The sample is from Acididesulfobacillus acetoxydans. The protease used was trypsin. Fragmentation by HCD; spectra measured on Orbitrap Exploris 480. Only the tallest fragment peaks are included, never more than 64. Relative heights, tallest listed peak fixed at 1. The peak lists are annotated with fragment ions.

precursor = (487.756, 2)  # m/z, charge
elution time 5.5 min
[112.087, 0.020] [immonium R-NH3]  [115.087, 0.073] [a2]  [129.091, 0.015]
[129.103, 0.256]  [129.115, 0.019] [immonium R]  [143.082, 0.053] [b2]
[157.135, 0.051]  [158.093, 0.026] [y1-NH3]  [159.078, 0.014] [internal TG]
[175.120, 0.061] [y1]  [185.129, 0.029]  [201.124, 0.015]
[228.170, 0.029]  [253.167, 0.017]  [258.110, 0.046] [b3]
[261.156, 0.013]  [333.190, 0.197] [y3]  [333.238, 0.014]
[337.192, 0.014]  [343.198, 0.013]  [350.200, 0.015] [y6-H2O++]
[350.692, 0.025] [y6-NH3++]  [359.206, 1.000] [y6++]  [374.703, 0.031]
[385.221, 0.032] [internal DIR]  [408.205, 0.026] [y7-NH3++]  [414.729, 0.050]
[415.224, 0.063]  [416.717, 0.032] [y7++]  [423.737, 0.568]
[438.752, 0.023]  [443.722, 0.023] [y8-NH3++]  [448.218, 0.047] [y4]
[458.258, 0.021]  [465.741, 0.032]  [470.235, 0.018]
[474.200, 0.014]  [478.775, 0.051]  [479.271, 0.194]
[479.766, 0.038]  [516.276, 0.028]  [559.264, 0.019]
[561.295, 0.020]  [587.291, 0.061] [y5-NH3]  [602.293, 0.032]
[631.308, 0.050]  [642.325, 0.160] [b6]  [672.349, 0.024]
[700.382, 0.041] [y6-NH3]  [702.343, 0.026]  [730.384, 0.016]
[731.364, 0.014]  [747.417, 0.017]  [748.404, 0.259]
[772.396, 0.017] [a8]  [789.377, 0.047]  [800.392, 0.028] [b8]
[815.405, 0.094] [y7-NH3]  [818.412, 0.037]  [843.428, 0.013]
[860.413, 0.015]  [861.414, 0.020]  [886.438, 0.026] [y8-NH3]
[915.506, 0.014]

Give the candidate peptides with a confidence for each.
AADIRDTGR [0.99]

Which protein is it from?
Phosphoenolpyruvate-protein phosphotransferase (DEACI_3844, A0A8S0X1A4), residues 122 to 130; number of other genes with the same peptide: 3.